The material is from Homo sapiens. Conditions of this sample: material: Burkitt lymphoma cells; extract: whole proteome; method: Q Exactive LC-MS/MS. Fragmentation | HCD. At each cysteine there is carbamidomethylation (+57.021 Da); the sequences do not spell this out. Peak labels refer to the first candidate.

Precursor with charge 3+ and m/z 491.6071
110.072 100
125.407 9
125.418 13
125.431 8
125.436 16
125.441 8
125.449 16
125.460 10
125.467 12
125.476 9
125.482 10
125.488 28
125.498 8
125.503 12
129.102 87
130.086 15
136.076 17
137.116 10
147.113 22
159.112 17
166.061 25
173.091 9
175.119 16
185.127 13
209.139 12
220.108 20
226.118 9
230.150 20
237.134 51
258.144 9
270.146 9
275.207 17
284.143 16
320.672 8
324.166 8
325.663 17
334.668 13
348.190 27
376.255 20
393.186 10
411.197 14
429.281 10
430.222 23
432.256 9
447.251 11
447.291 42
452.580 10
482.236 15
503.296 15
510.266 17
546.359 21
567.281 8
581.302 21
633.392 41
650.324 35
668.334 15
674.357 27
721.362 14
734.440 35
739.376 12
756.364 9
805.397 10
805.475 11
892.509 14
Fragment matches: y1 +K = 147.11; y2 +K = 275.21; y3 +T = 376.26; y4 +A = 447.29; y5 +V = 546.36; y6 +S = 633.39; y7 +T = 734.44; y8 +A = 805.48; y9 +S = 892.51; b2 +VH = 237.13; b3 +S = 324.17; b4 +S = 411.20; b5 +V = 510.27; b6 +A = 581.30; b7 +S = 668.33; b7++ = 334.67; b8 +A = 739.38; y1-H2O = 129.10; y1-NH3 = 130.09; y4-H2O = 429.28; b4-H2O = 393.19; b7-H2O = 650.32; b7-H2O++ = 325.66; b8-H2O = 721.36; a2 = 209.14; int AT = 173.09; int TK = 230.15; int SVA = 258.14; imm(H) = 110.07
Likeliest peptide: VHSSVASATSVATKK - very strong
Calculated monoisotopic mass: 1471.7995 Da
Mass error: +0.0 ppm
Share of listed intensity explained: 60%
Residues whose order the peaks leave open: V1-H2